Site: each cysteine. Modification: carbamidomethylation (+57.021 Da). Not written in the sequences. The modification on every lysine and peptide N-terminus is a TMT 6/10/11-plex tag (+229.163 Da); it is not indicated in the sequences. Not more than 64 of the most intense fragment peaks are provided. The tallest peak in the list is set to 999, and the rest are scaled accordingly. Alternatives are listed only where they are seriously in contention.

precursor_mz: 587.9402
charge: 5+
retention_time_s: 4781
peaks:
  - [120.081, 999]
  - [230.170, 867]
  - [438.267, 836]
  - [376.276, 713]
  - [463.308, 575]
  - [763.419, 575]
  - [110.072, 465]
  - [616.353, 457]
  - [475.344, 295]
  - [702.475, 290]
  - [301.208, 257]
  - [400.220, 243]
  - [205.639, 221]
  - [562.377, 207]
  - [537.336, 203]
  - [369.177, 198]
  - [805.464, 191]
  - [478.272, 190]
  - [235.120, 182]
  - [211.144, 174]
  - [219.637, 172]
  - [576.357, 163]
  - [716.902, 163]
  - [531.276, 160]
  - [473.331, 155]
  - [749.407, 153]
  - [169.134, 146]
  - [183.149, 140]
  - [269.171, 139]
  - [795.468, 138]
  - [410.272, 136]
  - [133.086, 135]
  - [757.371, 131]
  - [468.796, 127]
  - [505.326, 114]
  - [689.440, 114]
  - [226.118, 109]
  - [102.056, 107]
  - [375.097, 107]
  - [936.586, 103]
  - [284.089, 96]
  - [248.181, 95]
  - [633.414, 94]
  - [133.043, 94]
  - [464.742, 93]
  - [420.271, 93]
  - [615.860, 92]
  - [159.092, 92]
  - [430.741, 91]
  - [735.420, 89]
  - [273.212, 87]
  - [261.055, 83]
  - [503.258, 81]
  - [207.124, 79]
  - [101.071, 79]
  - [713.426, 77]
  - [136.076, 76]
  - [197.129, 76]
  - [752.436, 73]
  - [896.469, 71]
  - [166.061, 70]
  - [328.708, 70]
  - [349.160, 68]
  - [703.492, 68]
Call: AHVFDEFKPLVEEPHNLVK
Estimated probability: 99%
Alternatives: none
PTMs: only the fixed ones
Formula: C129[13C]12H218N29[15N]3O35
Theoretical neutral mass: 2934.6576 Da
Precursor error: +2.4 ppm
Matched intensity: 58%
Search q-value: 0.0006
Protein: Albumin (ALB, P49064)
Residues: 395-413
Taxon: Felis catus
Cleavage: one end was not made by the enzyme
Stretches of unproven order: F4-D5, F7-K8, P9-E13, N16-L17
What each peak is:
immonium F 120.081
whole tag 230.170
b2 438.267
y1 376.276
immonium H 110.072
y2 475.344
y4 702.475
b1 301.208
b5^2+ 400.220
b3 537.336
b8^3+ 478.272
int PH 235.120
int PL 211.144
b2^2+ 219.637
b8^2+ 716.902
int DEFK 749.407
int PL-CO 183.149
b3^2+ 269.171
a2 410.272
y6^2+ 468.796
immonium E 102.056
y6 936.586
b6^2+ 464.742
y5^2+ 420.271
a1 273.212
int PH-CO 207.124
y11^2+ 752.436
int PHN 349.160

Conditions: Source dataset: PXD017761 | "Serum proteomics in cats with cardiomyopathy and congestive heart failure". Origin (species): Felis catus. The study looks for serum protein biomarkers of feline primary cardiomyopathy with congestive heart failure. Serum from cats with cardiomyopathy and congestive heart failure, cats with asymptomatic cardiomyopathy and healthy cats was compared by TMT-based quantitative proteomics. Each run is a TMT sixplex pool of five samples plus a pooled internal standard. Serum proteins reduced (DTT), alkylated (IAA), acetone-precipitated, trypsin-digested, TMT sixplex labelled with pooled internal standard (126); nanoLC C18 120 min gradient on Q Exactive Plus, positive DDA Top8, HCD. Experimental condition: material: serum. Enzymatic digestion was performed using trypsin.